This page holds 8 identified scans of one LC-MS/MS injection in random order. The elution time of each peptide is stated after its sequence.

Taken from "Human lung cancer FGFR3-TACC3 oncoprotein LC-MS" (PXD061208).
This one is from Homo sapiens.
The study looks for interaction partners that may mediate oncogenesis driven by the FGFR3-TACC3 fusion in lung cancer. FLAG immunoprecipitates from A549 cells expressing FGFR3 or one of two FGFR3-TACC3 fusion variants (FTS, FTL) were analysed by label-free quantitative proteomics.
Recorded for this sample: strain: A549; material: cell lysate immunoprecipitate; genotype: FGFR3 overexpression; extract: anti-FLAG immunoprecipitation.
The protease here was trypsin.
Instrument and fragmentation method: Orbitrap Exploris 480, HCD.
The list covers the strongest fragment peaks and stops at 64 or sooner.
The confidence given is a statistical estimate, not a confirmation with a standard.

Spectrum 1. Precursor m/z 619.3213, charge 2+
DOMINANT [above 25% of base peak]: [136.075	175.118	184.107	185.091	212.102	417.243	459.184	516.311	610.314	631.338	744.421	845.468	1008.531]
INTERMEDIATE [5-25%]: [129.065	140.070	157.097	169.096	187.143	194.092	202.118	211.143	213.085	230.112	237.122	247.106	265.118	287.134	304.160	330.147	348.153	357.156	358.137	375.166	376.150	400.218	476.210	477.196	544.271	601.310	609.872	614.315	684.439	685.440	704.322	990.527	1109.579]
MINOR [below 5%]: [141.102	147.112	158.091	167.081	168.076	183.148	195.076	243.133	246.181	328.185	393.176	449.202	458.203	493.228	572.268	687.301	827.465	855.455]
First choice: QTYTLDVLER 99%
Fragment matches:
136.08 → imm Y
631.34 → y(5)
1008.53 → y(8)
845.47 → y(7)
744.42 → y(6)
516.31 → y(4)
610.31 → parent-H2O++
175.12 → y(1)
212.10 → b(2)-H2O
417.24 → y(3)
477.20 → b(4)-NH3
202.12 → a(2)
237.12 → int TY-CO
230.11 → b(2)
1109.58 → y(9)
265.12 → int TY
304.16 → y(2)
704.32 → b(6)-H2O
213.09 → b(2)-NH3
375.17 → b(3)-H2O
400.22 → y(3)-NH3
247.11 → int TY-H2O
287.13 → y(2)-NH3
990.53 → y(8)-H2O
476.21 → b(4)-H2O
614.32 → y(5)-NH3
376.15 → b(3)-NH3
243.13 → int LE
158.09 → y(1)-NH3
827.47 → y(7)-H2O
493.23 → int YTLD
393.18 → b(3)
328.19 → int LDV
Elution time: 40.4 minutes

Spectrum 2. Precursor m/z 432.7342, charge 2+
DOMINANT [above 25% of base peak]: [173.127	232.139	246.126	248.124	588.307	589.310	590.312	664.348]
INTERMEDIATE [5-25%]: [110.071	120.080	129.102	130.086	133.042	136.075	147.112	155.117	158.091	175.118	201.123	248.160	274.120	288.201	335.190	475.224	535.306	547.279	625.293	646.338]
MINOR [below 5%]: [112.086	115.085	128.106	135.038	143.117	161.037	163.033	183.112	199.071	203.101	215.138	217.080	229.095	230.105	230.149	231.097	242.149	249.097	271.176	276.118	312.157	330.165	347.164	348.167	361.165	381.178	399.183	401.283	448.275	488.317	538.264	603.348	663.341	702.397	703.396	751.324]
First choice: SLESISTK 99%
Fragment matches:
173.13 → a(2)
664.35 → y(6)
335.19 → y(3)
201.12 → b(2)
129.10 → y(1)-H2O
147.11 → y(1)
535.31 → y(5)
646.34 → y(6)-H2O
248.16 → y(2)
130.09 → y(1)-NH3
183.11 → b(2)-H2O
448.28 → y(4)
312.16 → b(3)-H2O
399.18 → b(4)-H2O
330.17 → b(3)
230.15 → y(2)-H2O
Probably mixed in: RM(+15.99)GESDDSILR, 3+, precursor 432.20. Ions: y(1) 175.12, y(2) 288.20, b(3) 361.17, y(3) 401.28, y(4) 488.32, y(5) 603.35
Elution time: 21.9 minutes

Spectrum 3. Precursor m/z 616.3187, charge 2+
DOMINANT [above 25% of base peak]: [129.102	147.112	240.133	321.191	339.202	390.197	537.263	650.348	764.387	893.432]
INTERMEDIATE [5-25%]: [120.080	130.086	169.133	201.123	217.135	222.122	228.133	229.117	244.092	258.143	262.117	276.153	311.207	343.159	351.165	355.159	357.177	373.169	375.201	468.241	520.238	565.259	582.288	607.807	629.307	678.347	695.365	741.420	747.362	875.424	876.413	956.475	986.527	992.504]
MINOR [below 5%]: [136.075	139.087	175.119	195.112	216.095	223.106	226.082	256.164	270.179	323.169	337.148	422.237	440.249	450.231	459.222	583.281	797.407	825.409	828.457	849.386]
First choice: (-17.03)-QKVENLFNEK 99%
Fragment matches:
129.10 → y(1)-H2O
240.13 → b(2)
537.26 → y(4)
893.43 → y(7)
339.20 → b(3)
390.20 → y(3)
764.39 → y(6)
650.35 → y(5)
321.19 → b(3)-H2O
147.11 → y(1)
992.50 → y(8)
222.12 → b(2)-H2O
258.14 → y(2)-H2O
120.08 → imm F
468.24 → b(4)
276.15 → y(2)
130.09 → y(1)-NH3
875.42 → y(7)-H2O
373.17 → y(3)-NH3
876.41 → y(7)-NH3
244.09 → int EN
565.26 → b(5)-NH3
311.21 → a(3)
375.20 → int NLF
520.24 → y(4)-NH3
747.36 → y(6)-NH3
695.37 → b(6)
357.18 → int ENL
343.16 → int VEN
678.35 → b(6)-NH3
956.48 → b(8)
229.12 → int VE
582.29 → b(5)
262.12 → int FN
201.12 → int VE-CO
228.13 → int NL
607.81 → parent-NH3++
825.41 → b(7)-NH3
450.23 → b(4)-H2O
216.10 → int EN-CO
226.08 → int EN-H2O
223.11 → b(2)-NH3
440.25 → a(4)
Elution time: 36.4 minutes

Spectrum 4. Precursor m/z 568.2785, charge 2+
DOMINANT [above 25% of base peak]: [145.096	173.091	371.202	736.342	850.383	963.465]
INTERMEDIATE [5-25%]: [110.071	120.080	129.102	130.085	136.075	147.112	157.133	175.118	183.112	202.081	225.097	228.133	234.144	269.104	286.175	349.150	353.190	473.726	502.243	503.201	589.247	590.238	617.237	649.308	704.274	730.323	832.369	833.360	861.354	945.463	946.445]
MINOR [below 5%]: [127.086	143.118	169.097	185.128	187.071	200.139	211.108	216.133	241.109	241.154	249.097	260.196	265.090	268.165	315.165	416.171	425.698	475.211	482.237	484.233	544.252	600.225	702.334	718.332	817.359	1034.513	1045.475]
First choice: TALNSFMHSK 99%
Fragment matches:
145.10 → a(2)
173.09 → b(2)
850.38 → y(7)
736.34 → y(6)
963.47 → y(8)
371.20 → y(3)
110.07 → imm H
129.10 → y(1)-H2O
234.14 → y(2)
147.11 → y(1)
833.36 → y(7)-NH3
502.24 → y(4)
157.13 → int AL-CO
649.31 → y(5)
228.13 → int LN
225.10 → int HS
832.37 → y(7)-H2O
120.08 → imm F
946.45 → y(8)-NH3
353.19 → y(3)-H2O
130.09 → y(1)-NH3
503.20 → int SFMH
945.46 → y(8)-H2O
473.73 → y(8)-NH3++
269.10 → int MH
286.18 → b(3)
349.15 → int NSF
202.08 → int NS
200.14 → int LN-CO
185.13 → int AL
718.33 → y(6)-H2O
482.24 → y(8)++
268.17 → b(3)-H2O
1034.51 → y(9)
425.70 → y(7)++
484.23 → y(4)-H2O
216.13 → y(2)-H2O
315.17 → int LNS
416.17 → int FMH
241.11 → int MH-CO
Elution time: 29.4 minutes

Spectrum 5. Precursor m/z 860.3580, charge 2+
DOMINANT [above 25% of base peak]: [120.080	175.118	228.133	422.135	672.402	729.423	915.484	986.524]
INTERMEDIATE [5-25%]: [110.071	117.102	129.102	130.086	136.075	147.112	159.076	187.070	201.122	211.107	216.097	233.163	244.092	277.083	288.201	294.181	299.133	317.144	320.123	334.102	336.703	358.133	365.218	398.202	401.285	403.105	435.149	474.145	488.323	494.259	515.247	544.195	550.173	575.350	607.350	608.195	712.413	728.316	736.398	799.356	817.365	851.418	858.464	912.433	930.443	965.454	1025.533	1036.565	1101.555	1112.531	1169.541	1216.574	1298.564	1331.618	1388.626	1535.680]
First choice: (-17.03)-QYM(+15.99)EGFNDELEAFK 99%
Fragment matches:
120.08 → imm F
422.14 → b(3)
147.11 → y(1)
129.10 → y(1)-H2O
365.22 → y(3)
294.18 → y(2)
965.45 → y(8)
130.09 → y(1)-NH3
1169.54 → y(10)
494.26 → y(4)
608.20 → b(5)
136.08 → imm Y
1112.53 → y(9)
851.42 → y(7)
607.35 → y(5)
736.40 → y(6)
Probably mixed in: TGGTVSDQALLFGDDDAGEGPSSLIR, 3+, precursor 860.07. Ions: b(2) 159.08, y(1) 175.12, b(3) 216.10, y(2) 288.20, b(4) 317.14, y(3) 401.29, y(5) 575.35, y(6) 672.40, y(7) 729.42, b(9) 817.37, y(8) 858.46, y(9) 915.48, y(10) 986.52, y(11) 1101.56, y(12) 1216.57, y(14) 1388.63
Elution time: 49.9 minutes

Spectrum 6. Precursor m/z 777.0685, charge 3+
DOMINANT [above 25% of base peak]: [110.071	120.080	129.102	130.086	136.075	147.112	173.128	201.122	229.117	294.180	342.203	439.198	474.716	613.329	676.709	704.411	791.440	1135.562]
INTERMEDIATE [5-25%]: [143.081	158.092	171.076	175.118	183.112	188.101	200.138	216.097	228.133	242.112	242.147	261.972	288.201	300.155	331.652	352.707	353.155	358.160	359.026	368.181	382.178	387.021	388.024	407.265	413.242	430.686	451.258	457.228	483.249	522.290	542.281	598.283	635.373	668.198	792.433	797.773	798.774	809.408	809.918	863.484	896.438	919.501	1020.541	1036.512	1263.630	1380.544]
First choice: DLLAEVAPGSLQDTQSPGVYLR 99%
Fragment matches:
201.12 → a(2)
704.41 → y(6)
229.12 → b(2)
791.44 → y(7)
342.20 → b(3)
136.08 → imm Y
1135.56 → y(10)
175.12 → y(1)
542.28 → b(5)
1020.54 → y(9)
919.50 → y(8)
809.41 → y(15)++
451.26 → y(3)
300.16 → int AEV
413.24 → b(4)
242.11 → int PGS
1263.63 → y(11)
158.09 → y(1)-NH3
288.20 → y(2)
598.28 → int PGSLQD
352.71 → y(6)++
Elution time: 51.3 minutes

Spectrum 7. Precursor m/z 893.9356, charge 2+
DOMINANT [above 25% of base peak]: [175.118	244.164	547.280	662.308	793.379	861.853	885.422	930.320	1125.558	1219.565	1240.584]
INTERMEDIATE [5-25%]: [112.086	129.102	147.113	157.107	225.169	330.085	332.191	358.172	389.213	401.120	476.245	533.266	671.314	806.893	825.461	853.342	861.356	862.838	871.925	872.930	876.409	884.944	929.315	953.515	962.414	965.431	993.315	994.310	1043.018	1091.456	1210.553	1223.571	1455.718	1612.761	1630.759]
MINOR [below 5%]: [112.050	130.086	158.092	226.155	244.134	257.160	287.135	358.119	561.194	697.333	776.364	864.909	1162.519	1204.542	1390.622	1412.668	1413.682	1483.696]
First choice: RLQGQLEQGDDTAAER 99%
Fragment matches:
885.42 → parent-NH3++
547.28 → y(5)
1240.58 → b(11)
175.12 → y(1)
662.31 → y(6)
1125.56 → b(10)
825.46 → b(7)
1612.76 → b(15)
962.41 → y(9)
671.31 → b(12)++
1223.57 → b(11)-NH3
1630.76 → y(15)
358.17 → y(3)-NH3
112.09 → imm R-NH3
953.52 → b(8)
1091.46 → y(10)
1455.72 → a(14)
157.11 → y(1)-H2O
1204.54 → y(11)
1413.68 → b(13) iso1
1483.70 → b(14)
158.09 → y(1)-NH3
287.14 → y(2)-NH3
1412.67 → b(13)
Elution time: 21.5 minutes

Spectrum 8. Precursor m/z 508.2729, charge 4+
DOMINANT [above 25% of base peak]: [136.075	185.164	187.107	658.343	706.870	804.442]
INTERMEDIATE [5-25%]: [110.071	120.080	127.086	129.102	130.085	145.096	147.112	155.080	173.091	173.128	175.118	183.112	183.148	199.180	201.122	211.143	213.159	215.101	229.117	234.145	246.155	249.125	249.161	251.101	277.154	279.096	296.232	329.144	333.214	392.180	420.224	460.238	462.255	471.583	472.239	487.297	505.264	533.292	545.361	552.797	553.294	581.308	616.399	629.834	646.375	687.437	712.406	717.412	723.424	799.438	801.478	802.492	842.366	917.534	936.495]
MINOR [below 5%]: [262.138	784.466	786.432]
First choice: IDYLLPGPGPAHSPQPSKR 99%
Fragment matches:
136.08 → imm Y
706.87 → y(14)++
658.34 → y(13)++
392.18 → b(3)
629.83 → y(12)++
175.12 → y(1)
712.41 → y(6)
487.30 → y(4)
110.07 → imm H
201.12 → a(2)
799.44 → y(7)
229.12 → b(2)
471.58 → y(14)+++
581.31 → y(11)++
505.26 → b(4)
420.22 → y(12)+++
553.29 → y(10)++ iso1
552.80 → y(10)++
460.24 → y(8)-NH3++
936.50 → y(8)
Elution time: 33.8 minutes